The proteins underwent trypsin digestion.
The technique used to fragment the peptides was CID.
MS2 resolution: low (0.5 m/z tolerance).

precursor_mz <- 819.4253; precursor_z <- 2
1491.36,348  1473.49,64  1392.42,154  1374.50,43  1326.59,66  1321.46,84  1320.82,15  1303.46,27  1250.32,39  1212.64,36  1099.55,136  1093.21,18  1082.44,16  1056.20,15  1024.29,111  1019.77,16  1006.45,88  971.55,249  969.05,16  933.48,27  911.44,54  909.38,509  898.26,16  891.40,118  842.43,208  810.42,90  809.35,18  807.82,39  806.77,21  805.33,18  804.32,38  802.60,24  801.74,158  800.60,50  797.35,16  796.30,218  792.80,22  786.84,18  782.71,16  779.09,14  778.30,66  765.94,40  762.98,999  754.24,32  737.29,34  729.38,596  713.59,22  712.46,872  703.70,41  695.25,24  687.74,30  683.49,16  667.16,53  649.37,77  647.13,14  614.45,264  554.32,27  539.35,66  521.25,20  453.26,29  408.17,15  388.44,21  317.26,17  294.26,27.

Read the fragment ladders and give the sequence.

Precursor m/z 819.4253, charge 2+, neutral mass 1636.836 Da.

Take water plus a proton (19.018) as the start and read the y series from the C-terminus:
y(n) 614.45: +595.43 = a gap (residues unknown)
y(n) 729.38: +114.93 = D
y(n) 842.43: +113.05 = L/I
y(n) 971.55: +129.12 = E
y(n) 1099.55: +128.00 = K/Q
y(n) 1212.64: +113.09 = L/I
y(n) 1326.59: +113.95 = N
MH+ exceeds the last y ion by 311.25, corresponding to a gap (residues unknown)

b series | from N-terminus | start H+ (1.007):
b(n) 539.35: +538.34 = a gap (residues unknown)
b(n) 667.16: +127.81 = K/Q
b(n) 796.30: +129.14 = E
b(n) 909.38: +113.08 = L/I
b(n) 1024.29: +114.91 = D
b(n) 1250.32: +226.03 = possibly E + P, or L/I + L/I (order not shown)
b(n) 1321.46: +71.14 = A
b(n) 1392.42: +70.96 = A
b(n) 1491.36: +98.94 = V
Gap between the last b ion and the whole peptide (MH+, less water): 128.47 = K/Q

So far the sequence reads [311.25 Da]NL(K/Q)ELD[226.03 Da]AAV(K/Q), with masses in place of the unread parts. Read L as L or I.

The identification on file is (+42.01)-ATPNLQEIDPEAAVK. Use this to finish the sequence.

(+42.01)-ATP weighs 311.148, for the gap of 311.25.
PE weighs 226.095, for the gap of 226.03.
Total: 1636.831 Da calculated, 1636.836 Da from the precursor.

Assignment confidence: almost certain, 99%
Assignments: b3-H2O = 294.26, b5 = 539.35, y6 = 614.45, b6-H2O = 649.37, b6 = 667.16, y13++ = 712.46, y7 = 729.38, y14++ = 762.98, b7-H2O = 778.30, b7 = 796.30, b7 M+1 = 797.35, prec-H2O++ = 810.42, y8 = 842.43, b8-H2O = 891.40, b8 = 909.38, y9 = 971.55, b9-H2O = 1006.45, b9 = 1024.29, y10 = 1099.55, y11 = 1212.64, b11 = 1250.32, b12-H2O = 1303.46, b12 = 1321.46, y12 = 1326.59, b13-H2O = 1374.50, b13 = 1392.42, b14-H2O = 1473.49, b14 = 1491.36